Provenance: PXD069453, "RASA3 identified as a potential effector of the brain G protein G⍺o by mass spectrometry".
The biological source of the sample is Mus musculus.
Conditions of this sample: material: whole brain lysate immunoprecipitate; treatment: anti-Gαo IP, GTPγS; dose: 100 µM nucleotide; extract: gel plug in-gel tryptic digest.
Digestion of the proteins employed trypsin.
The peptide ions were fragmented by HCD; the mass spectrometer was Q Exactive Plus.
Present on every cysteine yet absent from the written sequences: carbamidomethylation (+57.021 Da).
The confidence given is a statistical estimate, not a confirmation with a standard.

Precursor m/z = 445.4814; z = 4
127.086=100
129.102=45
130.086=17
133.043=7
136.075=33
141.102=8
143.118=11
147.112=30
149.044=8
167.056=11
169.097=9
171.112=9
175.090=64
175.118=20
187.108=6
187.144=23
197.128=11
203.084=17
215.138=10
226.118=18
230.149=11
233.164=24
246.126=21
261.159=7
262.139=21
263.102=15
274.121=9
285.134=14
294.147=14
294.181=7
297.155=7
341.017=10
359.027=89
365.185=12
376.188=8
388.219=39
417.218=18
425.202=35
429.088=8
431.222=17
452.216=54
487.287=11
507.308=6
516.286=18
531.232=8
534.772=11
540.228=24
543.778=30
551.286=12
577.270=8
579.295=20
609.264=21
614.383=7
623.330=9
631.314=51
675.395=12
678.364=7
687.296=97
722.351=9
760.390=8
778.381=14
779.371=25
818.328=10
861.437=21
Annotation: y1+ = 147.112; y2+ = 294.147; y3+ = 365.185; y4+ = 452.216; y5+ = 551.286; b2+ = 274.121; b5+ = 623.330; b6+ = 760.390; b7+ = 861.437; b7++ = 431.222; b10++ = 543.778; b11++ = 579.295; y1-H2O+ = 129.102; y1-NH3+ = 130.086; y2-CH4SO+ = 230.149; y4-CH4SO+ = 388.219; y5-CH4SO+ = 487.287; b10-H2O++ = 534.772; a1+ = 133.043; a2+ = 246.126; internal-PAG = 226.118; internal-PAGA = 297.155
Shortlist:
1. CIVHIHTPAGAAVSAM(ox)K - near certain, 99%
Modified residues: oxidation on M16 | Formula: C76H127N23O22S2 | Precursor error: -0.1 ppm | Matched intensity: 32% | Cleavages seen: 11 of 16 | Species: Mus musculus | Stretches of unproven order: C1-I2, V3-I5, P8-G10